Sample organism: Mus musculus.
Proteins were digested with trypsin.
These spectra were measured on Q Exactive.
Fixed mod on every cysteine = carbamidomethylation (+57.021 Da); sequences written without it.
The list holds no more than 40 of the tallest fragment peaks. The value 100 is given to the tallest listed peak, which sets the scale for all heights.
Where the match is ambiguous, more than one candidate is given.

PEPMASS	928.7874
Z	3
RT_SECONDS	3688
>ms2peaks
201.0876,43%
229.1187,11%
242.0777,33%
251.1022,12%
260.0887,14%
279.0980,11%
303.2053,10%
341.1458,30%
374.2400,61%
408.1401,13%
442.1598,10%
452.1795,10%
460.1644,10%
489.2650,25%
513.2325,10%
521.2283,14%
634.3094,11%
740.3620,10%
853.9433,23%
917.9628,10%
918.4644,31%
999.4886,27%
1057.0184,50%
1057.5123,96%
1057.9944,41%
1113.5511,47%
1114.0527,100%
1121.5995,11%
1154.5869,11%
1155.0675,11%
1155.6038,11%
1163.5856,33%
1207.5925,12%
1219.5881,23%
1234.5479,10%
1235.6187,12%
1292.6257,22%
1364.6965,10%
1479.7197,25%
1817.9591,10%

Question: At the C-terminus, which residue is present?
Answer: K, that is, lysine.

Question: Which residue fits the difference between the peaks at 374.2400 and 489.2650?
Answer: For a gap of 115.0250, the match is aspartate (D), with residue mass 115.0269.

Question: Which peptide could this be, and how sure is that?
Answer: AEDGSVIDYELIDQDARELYDAGVK
Chance of being right: 99%

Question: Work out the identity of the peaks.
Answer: b2 = 201.0876 | int. ID = 229.1187 | int. DGS-H2O = 242.0777 | int. DY-CO = 251.1022 | int. DGS = 260.0887 | int. DY = 279.0980 | y3 = 303.2053 | y4 = 374.2400 | int. DYE = 408.1401 | b5-H2O = 442.1598 | b5 = 460.1644 | y5 = 489.2650 | int. IDYE = 521.2283 | y6-H2O = 634.3094 | y13(2+) = 740.3620 | y16(2+) = 917.9628 | y17(2+) = 999.4886 | y18(2+) = 1057.0184 | y18(2+)+i = 1057.5123 | b19-H2O(2+) = 1057.9944 | y19(2+) = 1113.5511 | y19(2+)+i = 1114.0527 | y10 = 1121.5995 | y20-NH3(2+) = 1154.5869 | y11-NH3 = 1219.5881 | y23(2+) = 1292.6257 | y12 = 1364.6965 | y13 = 1479.7197

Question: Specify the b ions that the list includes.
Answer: b2 and b5.